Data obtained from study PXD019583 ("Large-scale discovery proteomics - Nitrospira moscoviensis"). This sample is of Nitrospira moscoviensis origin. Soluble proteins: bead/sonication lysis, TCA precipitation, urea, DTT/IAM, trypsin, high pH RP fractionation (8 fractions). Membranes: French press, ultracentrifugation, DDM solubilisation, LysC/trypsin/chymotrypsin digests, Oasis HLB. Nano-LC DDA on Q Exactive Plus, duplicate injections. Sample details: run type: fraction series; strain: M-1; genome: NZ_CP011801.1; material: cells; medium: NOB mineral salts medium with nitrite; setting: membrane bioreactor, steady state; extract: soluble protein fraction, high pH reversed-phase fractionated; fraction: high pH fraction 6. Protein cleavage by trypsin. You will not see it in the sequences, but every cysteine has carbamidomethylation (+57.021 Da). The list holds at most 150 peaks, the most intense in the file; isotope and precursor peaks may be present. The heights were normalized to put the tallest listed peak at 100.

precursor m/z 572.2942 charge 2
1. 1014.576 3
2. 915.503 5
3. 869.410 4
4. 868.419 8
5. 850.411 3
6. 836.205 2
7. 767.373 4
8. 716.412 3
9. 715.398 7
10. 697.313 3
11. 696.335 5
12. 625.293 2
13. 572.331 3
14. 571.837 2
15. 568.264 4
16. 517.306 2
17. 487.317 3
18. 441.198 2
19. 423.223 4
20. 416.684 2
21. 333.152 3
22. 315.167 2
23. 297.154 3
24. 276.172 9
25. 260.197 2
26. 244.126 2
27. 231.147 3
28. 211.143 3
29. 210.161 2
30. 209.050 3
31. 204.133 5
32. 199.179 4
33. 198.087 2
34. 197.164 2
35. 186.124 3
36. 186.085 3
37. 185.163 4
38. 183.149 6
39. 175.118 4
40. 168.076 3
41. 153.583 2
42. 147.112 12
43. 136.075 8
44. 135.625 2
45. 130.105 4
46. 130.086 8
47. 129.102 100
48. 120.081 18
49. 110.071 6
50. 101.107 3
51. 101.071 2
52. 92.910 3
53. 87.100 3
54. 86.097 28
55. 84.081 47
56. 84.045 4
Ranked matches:
1. FKTAAAMFEK [0.99]
Elemental formula: C53H82N12O14S
Calculated monoisotopic mass: 1142.5794 Da
Share of listed intensity explained: 59%
Protein: Peptidase M48 domain-containing protein (NITMOv2_1069, A0A0K2G986)
Residues: 316-325
Taxon: Nitrospira moscoviensis
Peak labels: y1-H2O 129.102, immonium K-NH3 84.081, immonium F 120.081, y1 147.112, b2 276.172, y1-NH3 130.086, y8 868.419, y6 696.335, y7 767.373, immonium E-H2O 84.045, y1-H2O 13C 130.105, y3 423.223, immonium K 101.107, y5 625.293